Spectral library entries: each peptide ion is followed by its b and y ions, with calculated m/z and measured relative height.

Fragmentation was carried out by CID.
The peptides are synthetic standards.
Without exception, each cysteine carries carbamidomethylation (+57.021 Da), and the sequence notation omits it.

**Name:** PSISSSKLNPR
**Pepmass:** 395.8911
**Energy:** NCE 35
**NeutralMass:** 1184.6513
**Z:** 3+
|| mass || relative abundance || label ||
|| 136.589 || 1 || y2^2 ||
|| 175.119 || 2 || y1 ||
|| 185.092 || 14 || b2 ||
|| 250.153 || 3 || y4^2 ||
|| 272.172 || 12 || y2 ||
|| 298.176 || 3 || b3 ||
|| 314.200 || 4 || y5^2 ||
|| 344.187 || 1 || b7^2 ||
|| 357.716 || 7 || y6^2 ||
|| 385.208 || 6 || b4 ||
|| 386.215 || 23 || y3 ||
|| 400.729 || 1 || b8^2 ||
|| 401.233 || 5 || y7^2 ||
|| 444.749 || 51 || y8^2 ||
|| 457.751 || 2 || b9^2 ||
|| 472.240 || 1 || b5 ||
|| 499.299 || 29 || y4 ||
|| 501.291 || 76 || y9^2 ||
|| 506.277 || 2 || b10^2 ||
|| 544.807 || 100 || y10^2 ||
|| 559.272 || 2 || b6 ||
|| 627.394 || 3 || y5 ||
|| 687.367 || 4 || b7 ||
|| 714.426 || 2 || y6 ||
|| 800.451 || 1 || b8 ||
|| 801.458 || 2 || y7 ||
|| 888.490 || 2 || y8 ||
|| 914.494 || 1 || b9 ||

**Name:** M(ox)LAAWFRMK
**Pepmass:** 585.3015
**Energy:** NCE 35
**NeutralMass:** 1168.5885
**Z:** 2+
|| mass || relative abundance || label ||
|| 261.127 || 57 || b2 ||
|| 278.153 || 7 || y2 ||
|| 291.165 || 1 || y4^2 ||
|| 332.164 || 52 || b3 ||
|| 384.205 || 4 || y5^2 ||
|| 403.201 || 18 || b4 ||
|| 419.723 || 9 || y6^2 ||
|| 434.254 || 25 || y3 ||
|| 446.729 || 9 || b7^2 ||
|| 455.242 || 31 || y7^2 ||
|| 511.784 || 15 || y8^2 ||
|| 512.249 || 17 || b8^2 ||
|| 581.323 || 4 || y4 ||
|| 589.280 || 1 || b5 ||
|| 736.349 || 11 || b6 ||
|| 767.402 || 99 || y5 ||
|| 838.439 || 97 || y6 ||
|| 892.450 || 21 || b7 ||
|| 909.476 || 100 || y7 ||
|| 1022.560 || 13 || y8 ||
|| 1023.490 || 31 || b8 ||

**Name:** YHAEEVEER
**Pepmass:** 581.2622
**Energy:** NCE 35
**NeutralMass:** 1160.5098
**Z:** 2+
|| mass || relative abundance || label ||
|| 175.119 || 1 || y1 ||
|| 251.108 || 1 || b4^2 ||
|| 301.130 || 57 || b2 ||
|| 304.162 || 15 || y2 ||
|| 372.167 || 25 || b3 ||
|| 431.201 || 1 || y7^2 ||
|| 433.204 || 3 || y3 ||
|| 494.206 || 1 || b8^2 ||
|| 499.731 || 53 || y8^2 ||
|| 501.209 || 7 || b4 ||
|| 532.273 || 7 || y4 ||
|| 630.252 || 5 || b5 ||
|| 661.315 || 12 || y5 ||
|| 729.320 || 4 || b6 ||
|| 790.358 || 45 || y6 ||
|| 858.363 || 16 || b7 ||
|| 861.395 || 100 || y7 ||
|| 987.405 || 3 || b8 ||
|| 998.454 || 1 || y8 ||

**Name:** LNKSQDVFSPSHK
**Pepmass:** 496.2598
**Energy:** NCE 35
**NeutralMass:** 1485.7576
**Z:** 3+
|| mass || relative abundance || label ||
|| 147.113 || 3 || y1 ||
|| 186.106 || 1 || y3^2 ||
|| 222.134 || 1 || b4^2 ||
|| 228.134 || 7 || b2 ||
|| 234.632 || 3 || y4^2 ||
|| 278.148 || 14 || y5^2 ||
|| 284.172 || 4 || y2 ||
|| 286.164 || 2 || b5^2 ||
|| 343.677 || 18 || b6^2 ||
|| 351.682 || 22 || y6^2 ||
|| 356.229 || 4 || b3 ||
|| 371.204 || 19 || y3 ||
|| 393.211 || 15 || b7^2 ||
|| 401.216 || 30 || y7^2 ||
|| 443.261 || 12 || b4 ||
|| 458.730 || 22 || y8^2 ||
|| 466.745 || 13 || b8^2 ||
|| 468.257 || 92 || y4 ||
|| 510.261 || 3 || b9^2 ||
|| 555.289 || 63 || y5 ||
|| 566.275 || 16 || y10^2 ||
|| 571.320 || 6 || b5 ||
|| 602.304 || 6 || b11^2 ||
|| 630.323 || 46 || y11^2 ||
|| 670.833 || 19 || b12^2 ||
|| 686.347 || 37 || b6 ||
|| 687.344 || 49 || y12^2 ||
|| 702.357 || 100 || y6 ||
|| 785.415 || 25 || b7 ||
|| 801.425 || 4 || y7 ||
|| 916.452 || 3 || y8 ||
|| 932.484 || 5 || b8 ||
|| 1019.516 || 2 || b9 ||
|| 1131.543 || 1 || y10 ||
|| 1203.600 || 1 || b11 ||

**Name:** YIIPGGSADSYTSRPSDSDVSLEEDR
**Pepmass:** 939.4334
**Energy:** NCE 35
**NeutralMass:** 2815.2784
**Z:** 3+
|| mass || relative abundance || label ||
|| 277.155 || 8 || b2 ||
|| 390.239 || 12 || b3 ||
|| 419.188 || 1 || y3 ||
|| 424.211 || 1 || y7^2 ||
|| 487.292 || 1 || b4 ||
|| 525.241 || 1 || y9^2 ||
|| 544.313 || 1 || b5 ||
|| 548.231 || 1 || y4 ||
|| 601.334 || 1 || b6 ||
|| 626.270 || 1 || y11^2 ||
|| 661.315 || 1 || y5 ||
|| 674.797 || 1 || y12^2 ||
|| 688.366 || 1 || b7 ||
|| 734.857 || 1 || b14^2 ||
|| 748.347 || 2 || y6 ||
|| 759.404 || 2 || b8 ||
|| 783.383 || 1 || b15^2 ||
|| 796.363 || 2 || y14^2 ||
|| 826.899 || 2 || b16^2 ||
|| 846.887 || 4 || y15^2 ||
|| 847.416 || 100 || y7 ||
|| 927.929 || 1 || b18^2 ||
|| 928.419 || 1 || y16^2 ||
|| 961.463 || 1 || b10 ||
|| 962.443 || 1 || y8 ||
|| 1049.475 || 4 || y9 ||
|| 1064.967 || 3 || y19^2 ||
|| 1135.035 || 1 || b22^2 ||
|| 1199.556 || 1 || b23^2 ||
|| 1225.573 || 1 || b12 ||
|| 1251.534 || 1 || y11 ||
|| 1312.606 || 1 || b13 ||
|| 1321.591 || 1 || b25^2 ||
|| 1348.586 || 2 || y12 ||
|| 1652.792 || 1 || b16 ||
|| 1942.862 || 1 || y17 ||

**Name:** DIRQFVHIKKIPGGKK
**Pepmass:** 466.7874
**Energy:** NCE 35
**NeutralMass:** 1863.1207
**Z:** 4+
|| mass || relative abundance || label ||
|| 130.422 || 1 || y4^3 ||
|| 138.108 || 1 || y2^2 ||
|| 147.113 || 3 || y1 ||
|| 193.113 || 1 || b3^2 ||
|| 195.129 || 1 || y4^2 ||
|| 200.467 || 1 || y6^3 ||
|| 229.118 || 1 || b2 ||
|| 243.655 || 46 || y5^2 ||
|| 257.143 || 3 || b4^2 ||
|| 275.208 || 1 || y2 ||
|| 285.864 || 1 || y8^3 ||
|| 299.496 || 1 || b7^3 ||
|| 300.197 || 6 || y6^2 ||
|| 323.559 || 2 || y9^3 ||
|| 330.677 || 4 || b5^2 ||
|| 332.229 || 2 || y3 ||
|| 337.191 || 1 || b8^3 ||
|| 364.245 || 2 || y7^2 ||
|| 369.245 || 7 || y10^3 ||
|| 380.211 || 4 || b6^2 ||
|| 385.219 || 2 || b3 ||
|| 389.251 || 13 || y4 ||
|| 402.268 || 2 || y11^3 ||
|| 422.587 || 44 || b10^3 ||
|| 428.292 || 7 || y8^2 ||
|| 448.741 || 48 || b7^2 ||
|| 451.291 || 36 || y12^3 ||
|| 460.282 || 52 || b11^3 ||
|| 484.834 || 13 || y9^2 ||
|| 486.303 || 48 || y5 ||
|| 492.633 || 21 || b12^3 ||
|| 493.977 || 1 || y13^3 ||
|| 505.283 || 13 || b8^2 ||
|| 511.640 || 6 || b13^3 ||
|| 513.278 || 4 || b4 ||
|| 530.647 || 2 || b14^3 ||
|| 546.010 || 5 || y14^3 ||
|| 553.364 || 25 || y10^2 ||
|| 569.330 || 16 || b9^2 ||
|| 583.705 || 2 || y15^3 ||
|| 599.388 || 6 || y6 ||
|| 633.378 || 41 || b10^2 ||
|| 660.346 || 12 || b5 ||
|| 676.432 || 6 || y12^2 ||
|| 689.919 || 100 || b11^2 ||
|| 727.482 || 3 || y7 ||
|| 738.446 || 1 || b12^2 ||
|| 740.462 || 1 || y13^2 ||
|| 759.415 || 15 || b6 ||
|| 766.957 || 1 || b13^2 ||
|| 795.467 || 2 || b14^2 ||
|| 818.512 || 1 || y14^2 ||
|| 855.577 || 1 || y8 ||
|| 896.474 || 2 || b7 ||
|| 968.661 || 1 || y9 ||
|| 1009.558 || 3 || b8 ||
|| 1137.653 || 1 || b9 ||

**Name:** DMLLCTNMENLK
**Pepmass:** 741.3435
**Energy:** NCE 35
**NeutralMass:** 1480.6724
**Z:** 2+
|| mass || relative abundance || label ||
|| 247.075 || 16 || b2 ||
|| 260.197 || 3 || y2 ||
|| 360.159 || 40 || b3 ||
|| 374.240 || 9 || y3 ||
|| 425.210 || 1 || y7^2 ||
|| 473.243 || 26 || b4 ||
|| 503.282 || 15 || y4 ||
|| 505.226 || 4 || y8^2 ||
|| 561.768 || 11 || y9^2 ||
|| 618.310 || 37 || y10^2 ||
|| 633.273 || 15 || b5 ||
|| 634.323 || 14 || y5 ||
|| 683.830 || 2 || y11^2 ||
|| 734.321 || 2 || b6 ||
|| 748.366 || 11 || y6 ||
|| 848.364 || 3 || b7 ||
|| 849.413 || 38 || y7 ||
|| 979.405 || 10 || b8 ||
|| 1009.444 || 100 || y8 ||
|| 1108.447 || 9 || b9 ||
|| 1122.528 || 50 || y9 ||
|| 1222.490 || 6 || b10 ||
|| 1235.612 || 6 || y10 ||
|| 1335.574 || 11 || b11 ||

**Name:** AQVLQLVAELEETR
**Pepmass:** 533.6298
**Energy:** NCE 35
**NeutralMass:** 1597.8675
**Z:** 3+
|| mass || relative abundance || label ||
|| 175.119 || 9 || y1 ||
|| 200.103 || 2 || b2 ||
|| 203.108 || 1 || y3^2 ||
|| 267.630 || 1 || y4^2 ||
|| 276.167 || 100 || y2 ||
|| 299.171 || 3 || b3 ||
|| 324.172 || 4 || y5^2 ||
|| 388.693 || 2 || y6^2 ||
|| 405.209 || 26 || y3 ||
|| 412.255 || 9 || b4 ||
|| 424.211 || 11 || y7^2 ||
|| 473.746 || 6 || y8^2 ||
|| 530.288 || 1 || y9^2 ||
|| 540.314 || 4 || b5 ||
|| 594.317 || 1 || y10^2 ||
|| 647.336 || 10 || y5 ||
|| 650.859 || 2 || y11^2 ||
|| 653.398 || 12 || b6 ||
|| 700.393 || 4 || y12^2 ||
|| 752.466 || 10 || b7 ||
|| 764.422 || 1 || y13^2 ||
|| 776.378 || 5 || y6 ||
|| 823.504 || 4 || b8 ||
|| 847.416 || 13 || y7 ||
|| 946.484 || 1 || y8 ||
|| 952.546 || 12 || b9 ||
|| 1059.568 || 1 || y9 ||
|| 1065.630 || 1 || b10 ||
|| 1187.627 || 1 || y10 ||
|| 1194.673 || 1 || b11 ||

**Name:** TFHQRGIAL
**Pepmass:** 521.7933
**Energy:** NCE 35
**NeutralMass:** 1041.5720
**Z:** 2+
|| mass || relative abundance || label ||
|| 203.139 || 9 || y2 ||
|| 249.123 || 3 || b2 ||
|| 265.176 || 1 || y5^2 ||
|| 316.223 || 1 || y3 ||
|| 329.206 || 1 || y6^2 ||
|| 335.675 || 1 || b5^2 ||
|| 364.185 || 6 || b6^2 ||
|| 373.245 || 1 || y4 ||
|| 386.182 || 10 || b3 ||
|| 397.735 || 96 || y7^2 ||
|| 420.727 || 48 || b7^2 ||
|| 456.246 || 100 || b8^2 ||
|| 471.269 || 7 || y8^2 ||
|| 529.346 || 4 || y5 ||
|| 657.404 || 17 || y6 ||
|| 670.342 || 3 || b5 ||
|| 727.363 || 2 || b6 ||
|| 794.463 || 18 || y7 ||
|| 840.448 || 10 || b7 ||
|| 911.485 || 2 || b8 ||
|| 941.532 || 1 || y8 ||

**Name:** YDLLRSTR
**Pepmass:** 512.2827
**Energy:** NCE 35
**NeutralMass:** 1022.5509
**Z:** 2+
|| mass || relative abundance || label ||
|| 175.119 || 2 || y1 ||
|| 260.154 || 1 || y4^2 ||
|| 276.167 || 1 || y2 ||
|| 279.098 || 3 || b2 ||
|| 316.696 || 1 || y5^2 ||
|| 331.187 || 1 || b5^2 ||
|| 363.199 || 4 || y3 ||
|| 373.238 || 100 || y6^2 ||
|| 374.703 || 2 || b6^2 ||
|| 392.182 || 2 || b3 ||
|| 430.751 || 1 || y7^2 ||
|| 505.266 || 1 || b4 ||
|| 519.300 || 1 || y4 ||
|| 632.384 || 1 || y5 ||
|| 661.367 || 1 || b5 ||
|| 745.468 || 1 || y6 ||
|| 748.399 || 1 || b6 ||
|| 849.446 || 3 || b7 ||
|| 860.495 || 1 || y7 ||

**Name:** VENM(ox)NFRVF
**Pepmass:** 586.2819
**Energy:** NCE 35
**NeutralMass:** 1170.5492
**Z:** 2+
|| mass || relative abundance || label ||
|| 166.086 || 1 || y1 ||
|| 229.118 || 13 || b2 ||
|| 265.155 || 14 || y2 ||
|| 343.161 || 4 || b3 ||
|| 415.205 || 2 || y6^2 ||
|| 421.256 || 44 || y3 ||
|| 454.208 || 32 || b7^2 ||
|| 472.226 || 66 || y7^2 ||
|| 490.197 || 42 || b4 ||
|| 503.742 || 100 || b8^2 ||
|| 536.748 || 10 || y8^2 ||
|| 568.324 || 47 || y4 ||
|| 604.240 || 3 || b5 ||
|| 682.367 || 18 || y5 ||
|| 751.308 || 10 || b6 ||
|| 829.403 || 8 || y6 ||
|| 907.409 || 28 || b7 ||
|| 943.445 || 41 || y7 ||
|| 1006.477 || 7 || b8 ||
|| 1072.488 || 2 || y8 ||